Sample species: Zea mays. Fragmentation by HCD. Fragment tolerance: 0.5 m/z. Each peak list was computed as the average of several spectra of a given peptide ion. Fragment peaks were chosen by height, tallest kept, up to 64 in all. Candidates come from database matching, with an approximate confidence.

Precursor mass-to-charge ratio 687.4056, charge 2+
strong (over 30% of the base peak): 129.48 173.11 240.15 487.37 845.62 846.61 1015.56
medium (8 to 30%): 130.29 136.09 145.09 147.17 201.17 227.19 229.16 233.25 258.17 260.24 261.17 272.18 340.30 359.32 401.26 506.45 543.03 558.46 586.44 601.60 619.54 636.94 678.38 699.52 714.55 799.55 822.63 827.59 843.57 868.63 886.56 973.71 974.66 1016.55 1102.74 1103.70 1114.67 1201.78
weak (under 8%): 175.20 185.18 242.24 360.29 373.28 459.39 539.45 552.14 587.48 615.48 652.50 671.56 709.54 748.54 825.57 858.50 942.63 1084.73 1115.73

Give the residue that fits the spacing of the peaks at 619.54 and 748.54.
Observed difference: 129.00. Matching residue: glutamate (E). Residue mass: 129.04.

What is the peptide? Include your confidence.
{"TAVEKPELFVLK": "near certain, 99%"}

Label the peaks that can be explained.
147.17,y1
260.24,y2
359.32,y3
506.45,y4
619.54,y5
748.54,y6
845.62,y7
973.71,y8
487.37,y8++
1102.74,y9
552.14,y9++
1201.78,y10
636.94,y11++
173.11,b2
272.18,b3
401.26,b4
868.63,b8
1015.56,b9
1114.67,b10
242.24,y2-H2O
827.59,y7-H2O
1084.73,y9-H2O
543.03,y9-H2O++
145.09,a2
373.28,a4
678.38,precursor-H2O++
846.61,y7 iso1
974.66,y8 iso1
1016.55,b9 iso1
1103.70,y9 iso1
1115.73,b10 iso1

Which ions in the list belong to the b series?
b2, b3, b4, b8, b9 and b10.

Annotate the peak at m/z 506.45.
That peak, m/z 506.45, is y4: the last 4 residues (FVLK), charge 1+.